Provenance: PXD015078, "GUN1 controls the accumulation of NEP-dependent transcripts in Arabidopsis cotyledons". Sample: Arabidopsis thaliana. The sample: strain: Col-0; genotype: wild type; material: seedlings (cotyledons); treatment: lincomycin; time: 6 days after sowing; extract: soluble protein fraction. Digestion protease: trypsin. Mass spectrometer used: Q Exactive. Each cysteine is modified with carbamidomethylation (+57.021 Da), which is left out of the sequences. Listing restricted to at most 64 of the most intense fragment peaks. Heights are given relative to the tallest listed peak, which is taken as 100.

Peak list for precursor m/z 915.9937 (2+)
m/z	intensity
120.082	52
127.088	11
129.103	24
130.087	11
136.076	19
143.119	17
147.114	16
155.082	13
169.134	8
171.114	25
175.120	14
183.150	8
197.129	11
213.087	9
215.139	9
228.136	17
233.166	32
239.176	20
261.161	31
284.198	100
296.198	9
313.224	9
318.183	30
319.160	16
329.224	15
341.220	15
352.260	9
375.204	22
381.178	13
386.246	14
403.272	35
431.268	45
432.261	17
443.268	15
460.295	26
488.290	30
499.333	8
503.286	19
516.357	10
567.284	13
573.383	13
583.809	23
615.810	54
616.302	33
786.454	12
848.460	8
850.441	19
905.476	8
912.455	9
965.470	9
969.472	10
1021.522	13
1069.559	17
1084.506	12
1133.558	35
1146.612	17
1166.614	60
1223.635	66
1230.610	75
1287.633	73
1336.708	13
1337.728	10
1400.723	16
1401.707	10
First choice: GIIFLGPPADSM(+15.99)IALGDK (confident)
PTMs: oxidation on M12
Formula: C83H135N19O25S
Explained intensity: 66%
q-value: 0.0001
Assigned peaks: F immonium (120.082) | int GP-CO (127.088) | y1-H2O (129.103) | y1-NH3 (130.087) | a2 (143.119) | y1 (147.114) | int GP (155.082) | b2 (171.114) | int IF-CO (233.166) | int IF (261.161) | b3 (284.198) | int FLG (318.183) | y3 (319.160) | int PPAD (381.178) | a4 (403.272) | b4 (431.268) | y5 (503.286) | y11^2 (567.284) | y12-CH4SO^2 (583.809) | y12^2 (615.810) | y8 (850.441) | y9 (965.470) | y11-CH4SO (1069.559) | y11 (1133.558) | y12-CH4SO (1166.614) | y13-CH4SO (1223.635) | y12 (1230.610) | y13 (1287.633) | y14 (1400.723)